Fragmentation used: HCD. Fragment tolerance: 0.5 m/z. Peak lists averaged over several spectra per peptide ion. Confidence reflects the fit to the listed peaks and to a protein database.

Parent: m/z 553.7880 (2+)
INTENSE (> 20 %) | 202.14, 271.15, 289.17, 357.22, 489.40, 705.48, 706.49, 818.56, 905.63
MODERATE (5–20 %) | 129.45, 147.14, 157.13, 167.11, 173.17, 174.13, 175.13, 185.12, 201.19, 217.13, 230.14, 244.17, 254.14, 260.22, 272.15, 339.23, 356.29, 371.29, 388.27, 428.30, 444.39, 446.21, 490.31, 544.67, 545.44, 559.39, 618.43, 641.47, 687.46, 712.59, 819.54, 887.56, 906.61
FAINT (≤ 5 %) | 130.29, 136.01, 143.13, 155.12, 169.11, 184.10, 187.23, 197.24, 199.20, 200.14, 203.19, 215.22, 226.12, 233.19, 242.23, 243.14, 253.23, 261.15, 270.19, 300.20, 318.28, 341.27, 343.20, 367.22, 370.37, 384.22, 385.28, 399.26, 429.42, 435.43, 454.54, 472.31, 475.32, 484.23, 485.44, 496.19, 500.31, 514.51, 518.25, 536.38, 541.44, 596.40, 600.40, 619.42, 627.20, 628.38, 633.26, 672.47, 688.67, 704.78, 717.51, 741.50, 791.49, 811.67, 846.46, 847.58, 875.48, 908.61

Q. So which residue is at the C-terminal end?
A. K, that is, lysine.

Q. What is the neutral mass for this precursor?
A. The neutral mass is 1105.561 Da, from (m/z − 1.00728) × 2.

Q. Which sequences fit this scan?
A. SNSLSETQLK [almost certain, 99%]

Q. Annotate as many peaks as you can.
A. y1 (147.14), b2-H2O (184.10), b2-NH3 (185.12), b2 (202.14), y2 (260.22), b3-H2O (271.15), b3 (289.17), y3-H2O (370.37), y3-NH3 (371.29), b4-H2O (384.22), y3 (388.27), y8-H2O 2+ (444.39), y4 (489.40), y4 isotope (490.31), y5 (618.43), y5 isotope (619.42), y6-H2O (687.46), y6 (705.48), y6 isotope (706.49), y7 (818.56), y7 isotope (819.54), y8-H2O (887.56), y8 (905.63), y8 isotope (906.61)

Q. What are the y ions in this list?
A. y1, y2, y3, y4, y5, y6, y7 and y8.

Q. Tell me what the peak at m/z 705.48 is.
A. For m/z 705.48, the assignment is y6: the last 6 residues (SETQLK), charge 1+.

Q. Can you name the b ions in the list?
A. b2 and b3.